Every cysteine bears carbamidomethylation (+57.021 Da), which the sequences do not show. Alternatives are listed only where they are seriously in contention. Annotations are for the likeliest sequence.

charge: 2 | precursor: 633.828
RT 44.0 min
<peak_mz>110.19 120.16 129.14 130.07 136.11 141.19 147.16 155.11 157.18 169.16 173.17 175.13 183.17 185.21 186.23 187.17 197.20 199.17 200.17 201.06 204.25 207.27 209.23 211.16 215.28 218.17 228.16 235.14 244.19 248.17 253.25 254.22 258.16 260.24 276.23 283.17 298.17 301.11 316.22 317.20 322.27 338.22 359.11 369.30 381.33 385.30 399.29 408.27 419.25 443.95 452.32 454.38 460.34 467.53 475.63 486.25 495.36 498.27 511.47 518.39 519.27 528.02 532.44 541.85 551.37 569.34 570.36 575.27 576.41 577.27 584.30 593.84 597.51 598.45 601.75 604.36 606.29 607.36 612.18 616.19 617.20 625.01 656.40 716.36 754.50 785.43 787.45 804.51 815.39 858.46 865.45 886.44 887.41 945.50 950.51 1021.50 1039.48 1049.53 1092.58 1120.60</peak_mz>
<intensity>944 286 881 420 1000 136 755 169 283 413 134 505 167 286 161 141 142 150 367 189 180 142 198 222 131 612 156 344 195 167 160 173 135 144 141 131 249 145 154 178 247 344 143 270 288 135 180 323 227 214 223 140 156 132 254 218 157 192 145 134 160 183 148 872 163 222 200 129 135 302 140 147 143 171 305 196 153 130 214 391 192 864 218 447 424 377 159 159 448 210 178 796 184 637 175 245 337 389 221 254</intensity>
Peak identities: 136.11: immonium Y, 129.14: a1, 625.01: parent-18^2, 886.44: b8, 147.16: y1, 218.17: y2, 815.39: b7, 716.36: b6, 1049.53: b9, 200.17: y2-18, 408.27: b7^2, 381.33: y3, 120.16: immonium F, 369.30: b3, 1120.60: b10, 452.32: y4, 569.34: b5, 1092.58: y10-18 or a10, 498.27: b4, 887.41: b8 13C, 254.22: b2, 551.37: y5, 385.30: y7^2
Call: RPDEAFVAYAK (prob. 99%)
Modifications: none
Molecular formula: C58H87N15O17
Monoisotopic mass: 1265.6404 Da
Share of listed intensity explained: 35%
Bonds covered: 9 of 10
Observed mass: 1265.641 Da
Order taken from the database: R1-P2

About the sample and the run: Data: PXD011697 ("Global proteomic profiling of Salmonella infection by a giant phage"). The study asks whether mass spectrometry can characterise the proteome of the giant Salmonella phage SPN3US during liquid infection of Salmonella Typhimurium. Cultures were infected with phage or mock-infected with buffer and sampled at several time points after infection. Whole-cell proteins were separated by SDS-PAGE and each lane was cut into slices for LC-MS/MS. Enzyme used for proteolysis: trypsin. The peptides were measured on Orbitrap Fusion Lumos. The fragment scans are low resolution (about ±0.5 m/z).